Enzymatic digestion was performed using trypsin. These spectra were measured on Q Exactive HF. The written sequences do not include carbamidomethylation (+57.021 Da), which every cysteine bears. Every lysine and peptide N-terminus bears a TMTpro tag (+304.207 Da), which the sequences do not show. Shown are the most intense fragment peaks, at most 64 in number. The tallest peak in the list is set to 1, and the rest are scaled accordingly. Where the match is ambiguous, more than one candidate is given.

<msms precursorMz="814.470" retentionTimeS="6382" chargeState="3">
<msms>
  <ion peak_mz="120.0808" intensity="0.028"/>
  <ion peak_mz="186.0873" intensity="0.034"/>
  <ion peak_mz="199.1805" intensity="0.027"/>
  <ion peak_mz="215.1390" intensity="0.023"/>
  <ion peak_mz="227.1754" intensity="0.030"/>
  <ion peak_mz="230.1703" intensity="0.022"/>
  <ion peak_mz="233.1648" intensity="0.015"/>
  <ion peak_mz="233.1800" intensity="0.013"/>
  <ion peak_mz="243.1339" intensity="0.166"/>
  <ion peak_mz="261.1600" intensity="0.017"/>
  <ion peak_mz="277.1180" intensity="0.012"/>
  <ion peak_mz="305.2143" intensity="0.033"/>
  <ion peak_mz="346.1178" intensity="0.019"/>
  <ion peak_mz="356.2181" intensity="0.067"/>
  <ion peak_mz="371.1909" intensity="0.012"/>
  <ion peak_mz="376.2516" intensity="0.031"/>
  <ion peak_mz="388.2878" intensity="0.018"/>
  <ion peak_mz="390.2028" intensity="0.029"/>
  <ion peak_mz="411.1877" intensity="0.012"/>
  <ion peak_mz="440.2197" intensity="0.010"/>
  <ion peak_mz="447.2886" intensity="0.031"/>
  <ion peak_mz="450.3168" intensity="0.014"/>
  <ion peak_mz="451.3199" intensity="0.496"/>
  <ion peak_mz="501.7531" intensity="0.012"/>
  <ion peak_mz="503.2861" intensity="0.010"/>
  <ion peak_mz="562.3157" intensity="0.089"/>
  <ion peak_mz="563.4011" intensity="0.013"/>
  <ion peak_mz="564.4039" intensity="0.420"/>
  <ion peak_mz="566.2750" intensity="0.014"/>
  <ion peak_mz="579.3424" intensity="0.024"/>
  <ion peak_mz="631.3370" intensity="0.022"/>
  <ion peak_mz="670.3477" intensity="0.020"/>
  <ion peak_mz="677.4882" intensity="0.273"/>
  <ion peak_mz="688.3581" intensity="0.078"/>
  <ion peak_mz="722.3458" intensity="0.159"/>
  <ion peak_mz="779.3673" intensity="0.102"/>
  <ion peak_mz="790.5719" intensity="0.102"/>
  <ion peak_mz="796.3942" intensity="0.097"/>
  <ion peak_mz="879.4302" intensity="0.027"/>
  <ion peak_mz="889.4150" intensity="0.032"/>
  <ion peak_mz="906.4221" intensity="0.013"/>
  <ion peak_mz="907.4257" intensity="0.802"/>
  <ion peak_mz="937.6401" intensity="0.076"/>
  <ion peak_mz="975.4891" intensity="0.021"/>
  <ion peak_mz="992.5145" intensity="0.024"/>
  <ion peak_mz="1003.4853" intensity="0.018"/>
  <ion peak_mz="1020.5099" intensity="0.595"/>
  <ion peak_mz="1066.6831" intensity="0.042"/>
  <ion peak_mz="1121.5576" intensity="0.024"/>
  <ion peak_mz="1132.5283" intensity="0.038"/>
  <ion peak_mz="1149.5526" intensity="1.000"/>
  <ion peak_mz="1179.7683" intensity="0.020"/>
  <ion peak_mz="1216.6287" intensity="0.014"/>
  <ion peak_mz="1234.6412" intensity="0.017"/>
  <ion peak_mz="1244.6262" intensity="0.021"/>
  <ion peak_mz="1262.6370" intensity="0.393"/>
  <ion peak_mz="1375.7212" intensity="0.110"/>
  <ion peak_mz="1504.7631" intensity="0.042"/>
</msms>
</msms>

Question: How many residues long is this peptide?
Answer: Residue count: 16.

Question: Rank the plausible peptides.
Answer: AADCGQLEILEFLLLK
How sure: 99%

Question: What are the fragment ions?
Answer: 120.0808 (imm F) | 186.0873 (GQ internal) | 199.1805 (IL-CO internal) | 215.1390 (LE-CO internal) | 227.1754 (IL internal) | 233.1648 (FL-CO internal) | 243.1339 (LE internal) | 261.1600 (FL internal) | 277.1180 (EF internal) | 305.2143 (cleaved tag) | 346.1178 (CGQ internal) | 356.2181 (LEI internal) | 371.1909 (QLE internal) | 376.2516 (b1) | 390.2028 (LEF internal) | 447.2886 (b2) | 451.3199 (y1) | 503.2861 (ILEF internal) | 562.3157 (b3) | 564.4039 (y2) | 677.4882 (y3) | 722.3458 (b4) | 779.3673 (b5) | 790.5719 (y4) | 879.4302 (a6) | 889.4150 (b6-H2O) | 907.4257 (b6) | 937.6401 (y5) | 992.5145 (a7) | 1003.4853 (b7-NH3) | 1020.5099 (b7) | 1066.6831 (y6) | 1121.5576 (a8) | 1132.5283 (b8-NH3) | 1149.5526 (b8) | 1179.7683 (y7) | 1234.6412 (a9) | 1244.6262 (b9-H2O) | 1262.6370 (b9) | 1375.7212 (b10) | 1504.7631 (b11)